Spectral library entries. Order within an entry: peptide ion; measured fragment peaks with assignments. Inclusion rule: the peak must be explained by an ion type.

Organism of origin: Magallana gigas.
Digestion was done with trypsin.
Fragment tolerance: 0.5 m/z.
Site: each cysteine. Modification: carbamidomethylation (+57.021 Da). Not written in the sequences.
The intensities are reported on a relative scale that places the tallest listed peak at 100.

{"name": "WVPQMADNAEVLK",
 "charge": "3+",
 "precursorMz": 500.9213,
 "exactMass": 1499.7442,
 "x": [258.27, 286.23, 357.42, 394.93, 415.05, 430.38, 471.94, 488.46, 511.31, 559.37, 608.52, 642.41, 643.40, 673.24, 678.14, 713.38, 788.43, 789.46, 859.49],
 "relInt": [19.9, 21.6, 82.8, 26.4, 28.3, 25.5, 27.1, 42.4, 32.1, 16.1, 91.3, 100.0, 28.9, 42.2, 24.8, 15.2, 65.1, 28.3, 16.6],
 "assignment": ["a2", "b2", "b6^2+", "y7^2+", "b7^2+", "y8^2+", "b8^2+", "y4", "b4", "y5", "y11^2+", "b5", "b5 M+1", "y6", "b12^2+", "b6", "y7", "y7 M+1", "y8"]}
Confidence: 0.99

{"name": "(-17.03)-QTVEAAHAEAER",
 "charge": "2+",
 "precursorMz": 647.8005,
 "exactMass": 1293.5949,
 "x": [294.17, 312.31, 356.87, 375.25, 392.30, 427.81, 441.18, 492.35, 504.19, 512.17, 541.83, 575.22, 576.26, 583.28, 584.30, 638.90, 692.37, 712.34, 713.39, 720.31, 721.31, 783.39, 784.36, 791.33, 854.37, 855.38, 920.36, 1120.50],
 "relInt": [13.3, 8.3, 20.1, 23.2, 8.9, 18.5, 19.0, 14.1, 29.1, 26.6, 8.9, 67.3, 14.1, 51.4, 24.8, 100.0, 8.0, 85.9, 25.3, 26.1, 8.8, 53.9, 18.4, 16.6, 25.7, 7.5, 19.4, 12.5],
 "assignment": ["b3-H2O", "b3", "y6^2+", "y3", "y7^2+", "y8^2+", "b4", "y9^2+", "y4", "b5", "y10^2+", "y5", "y5 M+1", "b6", "b6 M+1", "p-H2O^2+", "a7", "y6", "y6 M+1", "b7", "b7 M+1", "y7", "y7 M+1", "b8", "y8", "y8 M+1", "b9", "b11"]}
Confidence: 0.90